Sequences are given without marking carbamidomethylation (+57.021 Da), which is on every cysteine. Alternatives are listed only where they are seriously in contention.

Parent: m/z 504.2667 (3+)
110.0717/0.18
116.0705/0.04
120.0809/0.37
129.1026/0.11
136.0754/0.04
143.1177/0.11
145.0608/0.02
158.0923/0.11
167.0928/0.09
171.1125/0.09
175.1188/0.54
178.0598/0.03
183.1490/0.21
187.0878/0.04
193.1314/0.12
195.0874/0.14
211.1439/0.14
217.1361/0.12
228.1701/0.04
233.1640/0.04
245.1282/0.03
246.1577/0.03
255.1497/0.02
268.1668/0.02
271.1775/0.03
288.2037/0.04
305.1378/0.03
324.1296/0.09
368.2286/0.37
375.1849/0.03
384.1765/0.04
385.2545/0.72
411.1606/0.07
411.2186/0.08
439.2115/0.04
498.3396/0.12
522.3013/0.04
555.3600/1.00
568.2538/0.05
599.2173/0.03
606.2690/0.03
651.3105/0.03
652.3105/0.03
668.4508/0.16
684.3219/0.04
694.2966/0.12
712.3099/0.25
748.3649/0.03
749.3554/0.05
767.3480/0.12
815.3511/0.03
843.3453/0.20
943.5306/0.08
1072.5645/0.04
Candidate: MLGHESGMIGLPLR (near certain)
Modified residues: none
Theoretical neutral mass: 1509.7796 Da
Intensity explained: 80%
Bonds covered: 10 of 13
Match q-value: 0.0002
Protein: ATP-dependent RNA helicase SUPV3L1/SUV3 (SAMN04488557_3139, A0A1I7NS09)
Position in protein: 31-44
Order taken from the database: M1-L2, G3-H4, S6-G7
Annotated peaks: 110.0717 -> imm. H; 143.1177 -> internal-LG-CO; 145.0608 -> internal-SG; 158.0923 -> y1-NH3; 167.0928 -> internal-GH-CO; 171.1125 -> internal-LG; 175.1188 -> y1; 183.1490 -> internal-LP-CO; 193.1314 -> y3²⁺; 195.0874 -> internal-GH; 211.1439 -> internal-LP; 217.1361 -> a2; 245.1282 -> b2; 268.1668 -> internal-GLP; 271.1775 -> y2-NH3; 288.2037 -> y2; 324.1296 -> internal-GHE; 368.2286 -> y3-NH3; 385.2545 -> y3; 411.1606 -> internal-GHES; 411.2186 -> a4; 439.2115 -> b4; 498.3396 -> y4; 555.3600 -> y5; 568.2538 -> b5; 668.4508 -> y6; 694.2966 -> b7-H2O; 712.3099 -> b7; 815.3511 -> a8; 843.3453 -> b8; 943.5306 -> y9

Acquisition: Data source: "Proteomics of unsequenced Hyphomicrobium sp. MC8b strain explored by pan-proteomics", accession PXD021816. Derived from Hyphomicrobium sp. MC8b. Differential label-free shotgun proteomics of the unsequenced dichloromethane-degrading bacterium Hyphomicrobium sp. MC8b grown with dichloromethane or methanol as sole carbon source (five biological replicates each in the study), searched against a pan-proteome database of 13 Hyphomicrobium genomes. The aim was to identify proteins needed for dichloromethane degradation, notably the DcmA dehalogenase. Sample conditions: strain: MC8b; material: cells; medium: mineral minimal medium; time: exponential phase; genome: PRJEB40967. Digestion of the proteins employed trypsin. MS instrument: Q Exactive HF.